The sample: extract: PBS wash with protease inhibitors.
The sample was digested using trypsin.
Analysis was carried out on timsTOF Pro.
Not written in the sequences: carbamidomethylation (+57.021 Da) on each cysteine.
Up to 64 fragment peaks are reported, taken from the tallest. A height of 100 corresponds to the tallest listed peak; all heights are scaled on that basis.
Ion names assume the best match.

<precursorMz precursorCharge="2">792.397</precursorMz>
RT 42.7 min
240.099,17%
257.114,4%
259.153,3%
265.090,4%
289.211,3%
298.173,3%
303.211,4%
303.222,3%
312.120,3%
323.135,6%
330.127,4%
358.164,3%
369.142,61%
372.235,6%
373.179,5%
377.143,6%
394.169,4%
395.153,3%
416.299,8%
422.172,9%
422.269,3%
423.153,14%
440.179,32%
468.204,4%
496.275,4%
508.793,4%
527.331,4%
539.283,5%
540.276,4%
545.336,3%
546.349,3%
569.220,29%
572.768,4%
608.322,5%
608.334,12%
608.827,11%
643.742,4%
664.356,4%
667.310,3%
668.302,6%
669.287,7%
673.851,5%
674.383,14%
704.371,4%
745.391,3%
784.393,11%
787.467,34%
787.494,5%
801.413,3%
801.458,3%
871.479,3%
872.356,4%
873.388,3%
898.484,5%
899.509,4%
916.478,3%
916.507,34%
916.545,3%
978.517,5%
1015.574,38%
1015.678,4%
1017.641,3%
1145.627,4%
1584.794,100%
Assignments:
y2+	303.21
y3+	416.30
y4+	545.34
y5+	674.38
y6+	787.47
y7+	916.51
y8+	1015.57
y10++	608.33
b2+	240.10
b3+	369.14
b4+	440.18
b5+	569.22
y4-H2O+	527.33
y7-H2O+	898.48
b4-H2O+	422.17
b4-NH3+	423.15
int EAE-H2O	312.12
int EAE	330.13
int EVE	358.16
Match: (pyro)-QQEAEVELEELKR
Probability correct: 99%
Theoretical neutral mass: 1582.7839 Da
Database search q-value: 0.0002
Precursor neutral mass: 1582.779 Da
Residues whose order the peaks leave open: Q1-Q2, K12-R13